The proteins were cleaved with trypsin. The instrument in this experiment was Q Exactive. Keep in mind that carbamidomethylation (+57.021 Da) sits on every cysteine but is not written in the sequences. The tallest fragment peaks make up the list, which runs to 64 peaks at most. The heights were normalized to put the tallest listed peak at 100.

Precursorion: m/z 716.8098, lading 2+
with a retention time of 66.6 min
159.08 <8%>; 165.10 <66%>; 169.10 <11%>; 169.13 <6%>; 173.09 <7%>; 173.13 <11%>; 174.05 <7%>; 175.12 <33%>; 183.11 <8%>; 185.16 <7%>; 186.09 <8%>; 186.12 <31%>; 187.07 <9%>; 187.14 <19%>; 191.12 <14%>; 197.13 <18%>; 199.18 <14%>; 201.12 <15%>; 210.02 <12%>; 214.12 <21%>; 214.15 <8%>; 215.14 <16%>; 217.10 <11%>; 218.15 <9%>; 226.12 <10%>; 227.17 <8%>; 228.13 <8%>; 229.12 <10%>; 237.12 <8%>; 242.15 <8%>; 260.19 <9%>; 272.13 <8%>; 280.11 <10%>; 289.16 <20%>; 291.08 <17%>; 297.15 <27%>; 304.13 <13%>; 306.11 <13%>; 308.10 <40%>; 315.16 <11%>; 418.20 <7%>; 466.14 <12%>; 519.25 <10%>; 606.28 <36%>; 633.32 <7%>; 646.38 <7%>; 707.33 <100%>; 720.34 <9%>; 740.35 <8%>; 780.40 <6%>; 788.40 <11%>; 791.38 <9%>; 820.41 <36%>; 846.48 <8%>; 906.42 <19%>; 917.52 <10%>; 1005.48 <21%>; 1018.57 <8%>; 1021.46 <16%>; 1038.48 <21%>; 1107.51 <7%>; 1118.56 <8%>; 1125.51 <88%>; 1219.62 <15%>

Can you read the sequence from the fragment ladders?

At charge 2+, a precursor m/z of 716.8098 gives a neutral mass of 1431.605 Da.

The y-ion series, read from the C-terminus, with a start of 19.018 (water plus a proton):
y1 175.12: +156.10 = R
y2 289.16: +114.04 = N
y3 418.20: +129.04 = E
y4 519.25: +101.05 = T
y5 606.28: +87.03 = S
y6 707.33: +101.05 = T
y7 820.41: +113.08 = L/I
y 1038.48: +218.07 = a gap that may be A + M(+15.99), or M + S (this step gives no order)
y 1125.51: +87.03 = S
Delta mass, final y ion to intact peptide (MH+): 307.10 = a gap that may be C(+57.02) + F (this step gives no order)

So far the sequence reads {307.10}S{218.07}LTSTENR, with masses in place of the unread parts. I and L are not distinguished.

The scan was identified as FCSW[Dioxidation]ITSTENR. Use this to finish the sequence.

307.10: FC[Carbamidomethyl], 307.099 by calculation
218.07: W[Dioxidation], 218.069 by calculation
Total: 1431.609 Da calculated, 1431.605 Da from the precursor.

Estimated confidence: strong
Annotation: y1 175.12 | y2 289.16 | y3 418.20 | y4 519.25 | y5 606.28 | y6 707.33 | y7 820.41 | y8 1038.48 | y9 1125.51 | b2 308.10 | y2-NH3 272.13 | y8-NH3 1021.46 | a2 280.11 | internal IT-CO 187.14 | internal IT-H2O 197.13 | internal IT 215.14 | internal SW[Dioxidation] 306.11 | internal CSW[Dioxidation] 466.14